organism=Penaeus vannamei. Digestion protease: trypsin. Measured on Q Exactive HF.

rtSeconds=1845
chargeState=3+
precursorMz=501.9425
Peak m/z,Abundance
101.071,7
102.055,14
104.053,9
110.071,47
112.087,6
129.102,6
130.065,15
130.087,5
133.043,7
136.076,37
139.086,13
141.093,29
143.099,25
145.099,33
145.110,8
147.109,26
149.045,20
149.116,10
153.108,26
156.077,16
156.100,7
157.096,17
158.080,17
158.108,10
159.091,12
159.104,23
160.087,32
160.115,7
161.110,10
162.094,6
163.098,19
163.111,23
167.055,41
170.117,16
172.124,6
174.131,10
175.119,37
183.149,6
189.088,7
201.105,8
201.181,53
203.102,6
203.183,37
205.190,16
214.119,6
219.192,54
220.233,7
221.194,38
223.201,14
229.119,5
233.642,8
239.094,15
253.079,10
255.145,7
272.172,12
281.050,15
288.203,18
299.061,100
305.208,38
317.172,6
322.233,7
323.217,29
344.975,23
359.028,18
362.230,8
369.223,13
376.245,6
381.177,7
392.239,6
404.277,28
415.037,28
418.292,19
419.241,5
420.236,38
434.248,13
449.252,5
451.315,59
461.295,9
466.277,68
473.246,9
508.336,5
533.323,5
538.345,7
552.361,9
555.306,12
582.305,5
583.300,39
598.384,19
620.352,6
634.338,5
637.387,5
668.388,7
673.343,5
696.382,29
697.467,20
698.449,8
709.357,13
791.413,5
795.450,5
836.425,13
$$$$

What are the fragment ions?
- y1 +R, 175.12
- y2 +P, 272.17
- y3 +P, 369.22
- y4 +P, 466.28
- y4²⁺, 233.64
- y6 +NE, 709.36
- b1 +[iTRAQ8plex]-D, 420.24
- b2 +Y, 583.30
- b3 +I, 696.38
- b4 +V, 795.45
- y2-NH3, 255.15
- y4-NH3, 449.25
- y7-NH3, 791.41
- a1, 392.24
- a2, 555.31
- a3, 668.39
- imm(E), 102.06
- imm(R-NH3), 112.09
- imm(Y), 136.08

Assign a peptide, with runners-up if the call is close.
{"[iTRAQ8plex]-DYIVNEPPPR": "firm, 99%"}

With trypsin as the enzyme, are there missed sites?
None were missed.